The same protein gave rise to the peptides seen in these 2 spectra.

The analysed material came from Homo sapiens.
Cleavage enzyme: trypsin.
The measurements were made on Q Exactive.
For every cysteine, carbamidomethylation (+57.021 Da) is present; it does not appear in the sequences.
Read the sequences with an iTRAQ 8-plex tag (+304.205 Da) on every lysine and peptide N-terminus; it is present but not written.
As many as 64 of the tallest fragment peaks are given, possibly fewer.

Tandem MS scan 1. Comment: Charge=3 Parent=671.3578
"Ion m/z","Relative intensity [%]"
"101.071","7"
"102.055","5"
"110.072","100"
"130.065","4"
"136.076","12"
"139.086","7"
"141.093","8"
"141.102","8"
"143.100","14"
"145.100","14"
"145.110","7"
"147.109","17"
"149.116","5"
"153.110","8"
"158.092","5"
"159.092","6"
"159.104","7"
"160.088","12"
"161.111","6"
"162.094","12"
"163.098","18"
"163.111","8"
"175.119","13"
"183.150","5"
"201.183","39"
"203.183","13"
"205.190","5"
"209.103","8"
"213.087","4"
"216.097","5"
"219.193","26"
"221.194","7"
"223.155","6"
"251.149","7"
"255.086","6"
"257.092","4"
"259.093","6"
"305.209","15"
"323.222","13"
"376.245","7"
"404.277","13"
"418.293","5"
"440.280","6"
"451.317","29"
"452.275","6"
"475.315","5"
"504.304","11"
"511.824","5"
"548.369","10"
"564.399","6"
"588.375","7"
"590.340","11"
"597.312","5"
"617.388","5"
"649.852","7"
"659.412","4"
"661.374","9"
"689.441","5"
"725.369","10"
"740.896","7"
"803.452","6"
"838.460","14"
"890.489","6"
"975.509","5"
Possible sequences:
  AQLADSFHLQQFFR, high
Peaks accounted for: 110.072 [immonium H]; 305.209 [whole tag]; 838.460 [y6]; 175.119 [y1]; 504.304 [b2]; 725.369 [y5]; 376.245 [b1]; 101.071 [immonium Q]; 803.452 [b5]; 890.489 [b6]; 975.509 [y7]; 158.092 [y1-NH3]; 597.312 [y4]; 617.388 [b3]

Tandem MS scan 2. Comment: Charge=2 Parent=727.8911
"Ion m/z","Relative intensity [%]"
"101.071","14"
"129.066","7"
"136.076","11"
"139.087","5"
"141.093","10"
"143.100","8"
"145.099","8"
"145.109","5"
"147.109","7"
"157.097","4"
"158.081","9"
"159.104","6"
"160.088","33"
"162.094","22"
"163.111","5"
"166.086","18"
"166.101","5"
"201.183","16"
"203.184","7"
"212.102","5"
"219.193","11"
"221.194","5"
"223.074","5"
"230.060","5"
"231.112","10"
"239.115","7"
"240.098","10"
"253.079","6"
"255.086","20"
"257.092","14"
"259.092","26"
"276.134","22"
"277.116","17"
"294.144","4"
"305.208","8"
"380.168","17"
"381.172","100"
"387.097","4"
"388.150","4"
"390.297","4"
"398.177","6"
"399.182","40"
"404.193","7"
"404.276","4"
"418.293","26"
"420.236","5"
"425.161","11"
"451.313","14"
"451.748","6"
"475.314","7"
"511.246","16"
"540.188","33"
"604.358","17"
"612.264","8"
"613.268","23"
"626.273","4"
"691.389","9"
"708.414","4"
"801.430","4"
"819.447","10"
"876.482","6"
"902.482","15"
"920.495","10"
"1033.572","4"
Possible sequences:
  LGESQTLQQF, high
Peaks accounted for: 418.293 [b1]; 276.134 [y2-H2O]; 166.086 [y1]; 277.116 [y2-NH3]; 604.358 [b3]; 902.482 [b6-H2O]; 101.071 [immonium Q]; 819.447 [b5]; 920.495 [b6]; 691.389 [b4]; 404.193 [y3-H2O]; 475.314 [b2]; 1033.572 [b7]; 801.430 [b5-H2O]; 390.297 [a1]; 294.144 [y2]

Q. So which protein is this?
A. Spectrin alpha chain, non-erythrocytic 1 (SPTAN1, Q13813).